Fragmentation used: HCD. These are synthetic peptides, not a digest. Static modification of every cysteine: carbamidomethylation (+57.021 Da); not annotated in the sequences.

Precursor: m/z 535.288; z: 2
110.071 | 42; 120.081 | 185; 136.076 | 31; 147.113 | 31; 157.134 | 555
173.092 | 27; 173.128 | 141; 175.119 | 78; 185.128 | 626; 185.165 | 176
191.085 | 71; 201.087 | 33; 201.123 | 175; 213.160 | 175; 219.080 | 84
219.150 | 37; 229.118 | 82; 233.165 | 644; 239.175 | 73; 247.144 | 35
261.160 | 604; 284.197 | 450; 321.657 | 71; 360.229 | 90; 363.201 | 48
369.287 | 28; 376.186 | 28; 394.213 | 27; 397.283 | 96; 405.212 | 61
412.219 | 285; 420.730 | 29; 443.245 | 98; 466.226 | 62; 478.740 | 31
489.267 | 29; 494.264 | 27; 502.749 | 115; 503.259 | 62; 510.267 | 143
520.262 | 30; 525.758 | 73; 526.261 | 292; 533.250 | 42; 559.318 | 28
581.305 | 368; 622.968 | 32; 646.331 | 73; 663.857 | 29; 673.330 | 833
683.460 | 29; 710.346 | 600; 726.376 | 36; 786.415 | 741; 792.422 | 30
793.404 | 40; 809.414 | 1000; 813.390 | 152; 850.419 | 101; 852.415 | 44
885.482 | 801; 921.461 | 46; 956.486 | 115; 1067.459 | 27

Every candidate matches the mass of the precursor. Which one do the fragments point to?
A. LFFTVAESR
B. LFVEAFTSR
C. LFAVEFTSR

B, which is LFVEAFTSR.

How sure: 0.99
Assigned peaks: 120.081 is immonium F | 175.119 is y1 | 233.165 is a2 | 261.160 is b2 | 360.229 is b3 | 363.201 is y3 | 376.186 is internal-FVE | 405.212 is y7 2+ | 489.267 is b4 | 510.267 is y4 | 581.305 is y5 | 710.346 is y6 | 809.414 is y7 | 956.486 is y8